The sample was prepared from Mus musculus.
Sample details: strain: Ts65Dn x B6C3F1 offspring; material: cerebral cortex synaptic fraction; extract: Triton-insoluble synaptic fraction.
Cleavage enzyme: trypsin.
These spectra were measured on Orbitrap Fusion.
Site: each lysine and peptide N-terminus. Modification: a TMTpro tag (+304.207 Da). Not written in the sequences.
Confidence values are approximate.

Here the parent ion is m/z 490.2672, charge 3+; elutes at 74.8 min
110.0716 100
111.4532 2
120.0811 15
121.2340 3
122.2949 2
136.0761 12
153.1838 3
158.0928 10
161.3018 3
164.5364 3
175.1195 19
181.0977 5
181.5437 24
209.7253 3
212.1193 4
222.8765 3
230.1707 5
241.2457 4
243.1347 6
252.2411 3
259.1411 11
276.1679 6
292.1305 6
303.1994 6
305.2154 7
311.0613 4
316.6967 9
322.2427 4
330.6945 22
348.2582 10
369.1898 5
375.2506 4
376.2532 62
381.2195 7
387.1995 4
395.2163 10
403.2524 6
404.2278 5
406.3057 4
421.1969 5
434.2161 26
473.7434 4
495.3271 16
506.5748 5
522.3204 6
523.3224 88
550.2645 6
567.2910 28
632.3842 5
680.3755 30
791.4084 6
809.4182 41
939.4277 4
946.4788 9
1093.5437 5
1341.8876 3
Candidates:
* AFHEIYQTR (confidence 0.99)
Modifications: only the fixed ones; Error: +0.2 ppm; Bonds covered: 8 of 8; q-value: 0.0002; Protein match: Nesprin-1 (Syne1, Q6ZWR6); Position in protein: 462-470
Explained peaks:
- 110.07: Imm-H
- 523.32: b2
- 376.25: b1
- 809.42: y6
- 680.38: y5
- 567.29: y4
- 330.69: b3^2+
- 175.12: y1
- 495.33: a2
- 120.08: Imm-F
- 136.08: Imm-Y
- 259.14: y2-17
- 348.26: a1
- 158.09: y1-17
- 395.22: b4^2+
- 946.48: y7
- 305.22: intact tag
- 292.13: internal-YQ
- 276.17: y2
- 550.26: y4-17
- 791.41: y6-18
- 243.13: internal-EI
- 404.23: y3
- 632.38: a3
- 1093.54: y8
- 387.20: y3-17
- 473.74: y7^2+